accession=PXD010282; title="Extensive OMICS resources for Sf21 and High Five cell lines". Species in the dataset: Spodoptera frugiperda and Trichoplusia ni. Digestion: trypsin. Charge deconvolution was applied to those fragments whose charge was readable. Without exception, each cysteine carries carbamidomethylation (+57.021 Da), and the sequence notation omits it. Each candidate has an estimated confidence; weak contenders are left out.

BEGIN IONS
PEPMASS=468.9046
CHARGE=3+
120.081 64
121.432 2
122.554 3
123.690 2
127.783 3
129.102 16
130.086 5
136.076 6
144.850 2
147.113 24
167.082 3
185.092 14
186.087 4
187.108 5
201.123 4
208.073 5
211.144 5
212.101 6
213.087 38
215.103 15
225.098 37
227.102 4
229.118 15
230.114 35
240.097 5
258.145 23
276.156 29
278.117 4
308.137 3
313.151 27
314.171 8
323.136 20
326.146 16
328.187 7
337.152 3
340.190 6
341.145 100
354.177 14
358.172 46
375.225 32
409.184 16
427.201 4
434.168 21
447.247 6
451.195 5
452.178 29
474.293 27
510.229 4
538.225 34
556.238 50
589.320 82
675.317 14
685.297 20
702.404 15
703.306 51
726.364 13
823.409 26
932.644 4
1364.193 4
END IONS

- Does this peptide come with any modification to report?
  The answer is no.

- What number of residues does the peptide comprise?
  Residue count: 12.

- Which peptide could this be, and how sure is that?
  SHTTEFLDVVEK (confidence 99%)

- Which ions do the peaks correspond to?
  147.113 -> y1, 276.156 -> y2, 375.225 -> y3, 474.293 -> y4, 589.320 -> y5, 702.404 -> y6, 225.098 -> b2, 326.146 -> b3, 556.238 -> b5, 703.306 -> b6, 129.102 -> y1-H2O, 130.086 -> y1-NH3, 258.145 -> y2-H2O, 308.137 -> b3-H2O, 409.184 -> b4-H2O, 538.225 -> b5-H2O, 685.297 -> b6-H2O, 187.108 -> internal DV-CO, 201.123 -> internal LD-CO, 215.103 -> internal DV, 229.118 -> internal LD, 314.171 -> internal DVV, 328.187 -> internal LDV, 120.081 -> imm F

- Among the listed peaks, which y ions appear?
  y1, y2, y3, y4, y5 and y6.

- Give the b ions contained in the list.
  b2, b3, b5 and b6.

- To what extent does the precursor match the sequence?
  Expected m/z 468.9050; deviation -0.9 ppm.